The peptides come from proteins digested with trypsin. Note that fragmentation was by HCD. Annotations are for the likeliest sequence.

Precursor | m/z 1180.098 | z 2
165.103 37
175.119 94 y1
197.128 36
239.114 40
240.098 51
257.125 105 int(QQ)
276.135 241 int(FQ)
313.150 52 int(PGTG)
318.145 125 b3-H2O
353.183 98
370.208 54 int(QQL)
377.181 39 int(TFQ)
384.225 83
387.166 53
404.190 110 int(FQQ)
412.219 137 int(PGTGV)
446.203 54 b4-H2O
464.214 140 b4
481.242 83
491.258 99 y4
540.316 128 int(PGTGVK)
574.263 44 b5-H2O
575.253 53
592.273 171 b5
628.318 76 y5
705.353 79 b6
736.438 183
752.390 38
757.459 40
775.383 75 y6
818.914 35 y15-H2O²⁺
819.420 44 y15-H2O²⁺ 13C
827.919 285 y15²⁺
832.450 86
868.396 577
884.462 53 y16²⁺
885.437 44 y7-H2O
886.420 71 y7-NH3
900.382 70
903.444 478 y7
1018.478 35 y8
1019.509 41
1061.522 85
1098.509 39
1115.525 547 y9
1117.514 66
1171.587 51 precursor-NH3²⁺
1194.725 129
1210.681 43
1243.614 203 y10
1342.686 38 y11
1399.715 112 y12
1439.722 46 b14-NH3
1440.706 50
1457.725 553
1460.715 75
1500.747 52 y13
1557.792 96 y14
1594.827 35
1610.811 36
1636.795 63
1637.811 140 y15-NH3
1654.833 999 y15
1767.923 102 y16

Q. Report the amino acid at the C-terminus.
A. That is arginine (R).

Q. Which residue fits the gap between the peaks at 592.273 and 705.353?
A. Between the peaks lies a gap of 113.080, matching leucine or isoleucine (L/I), for which the residue mass is 113.084.

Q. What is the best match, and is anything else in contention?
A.
#1 STFQQLPGTGVKPDQFHSQTR, 99%

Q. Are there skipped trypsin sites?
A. None were missed.

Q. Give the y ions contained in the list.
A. y1, y4, y5, y6, y7, y8, y9, y10, y11, y12, y13, y14, y15 and y16.

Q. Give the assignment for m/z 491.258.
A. The peak at m/z 491.258 comes from y4, that is, the last 4 residues (SQTR), charge 1+.

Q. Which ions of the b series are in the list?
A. b4, b5 and b6.